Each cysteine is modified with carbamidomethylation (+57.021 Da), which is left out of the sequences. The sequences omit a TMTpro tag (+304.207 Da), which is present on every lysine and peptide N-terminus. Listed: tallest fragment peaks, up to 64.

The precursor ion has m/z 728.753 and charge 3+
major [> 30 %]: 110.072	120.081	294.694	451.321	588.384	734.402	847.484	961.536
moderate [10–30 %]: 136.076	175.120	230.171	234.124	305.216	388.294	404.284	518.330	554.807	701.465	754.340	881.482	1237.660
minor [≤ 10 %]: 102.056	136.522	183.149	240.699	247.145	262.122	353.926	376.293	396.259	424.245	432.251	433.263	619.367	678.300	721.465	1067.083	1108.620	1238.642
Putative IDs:
#1 VNTDINFEVFIHK (99%)
Backbone bonds with an ion: 10 of 12
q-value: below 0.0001
Protein: Ras-related GTP-binding protein D (Rragd, Q7TT45)
Neutral mass: 2183.237 Da
Residues whose order the peaks leave open: F7-E8, V9-F10
Ions assigned: y1 = 451.32; y2 = 588.38; y2^2 = 294.69; y3 = 701.47; b1 = 404.28; b2 = 518.33; b3 = 619.37; b4 = 734.40; b5 = 847.48; b6 = 961.54; b8 = 1237.66; a1 = 376.29; NF-CO internal = 234.12; VF internal = 247.15; NF internal = 262.12; imm(E) = 102.06; imm(H) = 110.07; imm(F) = 120.08; intact tag = 305.22

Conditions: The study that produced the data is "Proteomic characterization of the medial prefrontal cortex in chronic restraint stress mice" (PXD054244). This sample is of Mus musculus origin. Sample conditions: material: medial prefrontal cortex. Digestion was done with trypsin. The peptides were measured on Orbitrap Fusion Lumos.